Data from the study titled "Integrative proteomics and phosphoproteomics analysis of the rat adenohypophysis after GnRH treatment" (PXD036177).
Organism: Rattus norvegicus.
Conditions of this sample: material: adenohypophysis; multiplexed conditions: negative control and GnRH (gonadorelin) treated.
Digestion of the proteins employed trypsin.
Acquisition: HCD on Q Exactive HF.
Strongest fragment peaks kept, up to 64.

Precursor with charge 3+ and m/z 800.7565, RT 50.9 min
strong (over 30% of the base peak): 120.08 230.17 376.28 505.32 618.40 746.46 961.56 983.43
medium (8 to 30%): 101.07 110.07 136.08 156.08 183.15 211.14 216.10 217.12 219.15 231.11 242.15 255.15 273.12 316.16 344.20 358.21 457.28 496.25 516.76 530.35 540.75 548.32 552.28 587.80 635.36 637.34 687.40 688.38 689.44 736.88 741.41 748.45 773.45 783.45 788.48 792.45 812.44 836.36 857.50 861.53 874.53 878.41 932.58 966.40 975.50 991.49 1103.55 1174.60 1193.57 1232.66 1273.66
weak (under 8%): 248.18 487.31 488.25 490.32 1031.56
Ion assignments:
y1 +K[TMT6plex] 376.28
y2 +E 505.32
y3 +L 618.40
y4 +A 689.44
y5 +G 746.46
y6 +Q 874.53
y7 +S 961.56
b7 836.36
b8 +F 983.43
b10 +PI 1193.57
y2-H2O 487.31
y6-NH3 857.50
b5-NH3 496.25
b8-NH3 966.40
PI-CO internal 183.15
PI internal 211.14
SQ internal 216.10
GAL internal 242.15
SQG internal 273.12
FPI internal 358.21
PIFV internal 457.28
Imm-Q 101.07
Imm-F 120.08
Imm-Y 136.08
whole tag 230.17
Match: LGVENC[Carbamidomethyl]YFPIFVSQGALEK[TMT6plex]
Estimated confidence: confident
Molecular formula: C108[13C]4H171N24[15N]O31S | Explained intensity: 58% | Backbone bonds with an ion: 10 of 18 | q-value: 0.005 | Stretches of unproven order: L1-Y7, P9-I10, F11-V12